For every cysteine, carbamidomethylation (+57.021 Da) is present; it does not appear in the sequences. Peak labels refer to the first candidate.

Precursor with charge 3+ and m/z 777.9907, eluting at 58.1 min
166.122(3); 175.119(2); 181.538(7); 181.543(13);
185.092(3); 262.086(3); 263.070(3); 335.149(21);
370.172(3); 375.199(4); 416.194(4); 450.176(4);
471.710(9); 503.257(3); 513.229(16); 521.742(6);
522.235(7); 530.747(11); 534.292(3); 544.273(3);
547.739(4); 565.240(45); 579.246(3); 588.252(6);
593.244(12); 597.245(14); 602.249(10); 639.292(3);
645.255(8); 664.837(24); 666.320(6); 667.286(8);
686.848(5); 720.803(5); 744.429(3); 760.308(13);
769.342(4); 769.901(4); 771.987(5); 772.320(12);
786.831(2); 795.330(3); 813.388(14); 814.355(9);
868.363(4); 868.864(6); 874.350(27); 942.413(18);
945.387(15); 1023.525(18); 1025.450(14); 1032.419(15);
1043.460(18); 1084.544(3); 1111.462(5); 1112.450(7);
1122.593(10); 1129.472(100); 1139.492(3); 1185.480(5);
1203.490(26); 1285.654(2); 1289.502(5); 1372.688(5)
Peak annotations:
y(1) +R	175.119
y(2) +C	335.149
y(3) +D	450.176
y(4) +F	597.245
y(5) +Y	760.308
y(6) +N	874.350
y(7) +A	945.387
y(8) +S	1032.419
y(9) +P	1129.472
y(9)^2	565.240
y(10) +C	1289.502
y(10)^2	645.255
b(2) +DM(ox)	263.070
b(6)	667.286
b(7) +F	814.355
b(8) +Q	942.413
b(8)^2	471.710
b(9) +T	1043.460
b(9)^2	522.235
b(10) +C	1203.490
b(10)^2	602.249
b(14)^2	786.831
b(15)^2 +Y	868.363
y(9)-18	1111.462
y(9)-17	1112.450
b(9)-18	1025.450
b(9)-18^2	513.229
b(10)-64	1139.492
b(10)-18	1185.480
b(10)-18^2	593.244
b(13)-18^2	720.803
a(6)	639.292
parent-18^3	771.987
parent-17^3	772.320
int(PS)	185.092
int(TC)	262.086
int(PSAN)	370.172
b(15)^2 isotope	868.864
Call: DM(ox)GPHIFQTCPSANYFDCR
Estimated probability: 0.99
Monoisotopic mass: 2330.9507 Da
Precursor mass error: -0.2 ppm
Cleavages seen: 14 of 18
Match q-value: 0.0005
Specificity: one end was not made by the enzyme
Order not fixed by the main ion series: D1-M2, G3-I6

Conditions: Biological source: Homo sapiens. Sample conditions: treatment: in situ SDA crosslinking with UV; fraction: SEC fraction 9. The peptides result from digestion with trypsin. For these measurements the instrument was Orbitrap Eclipse.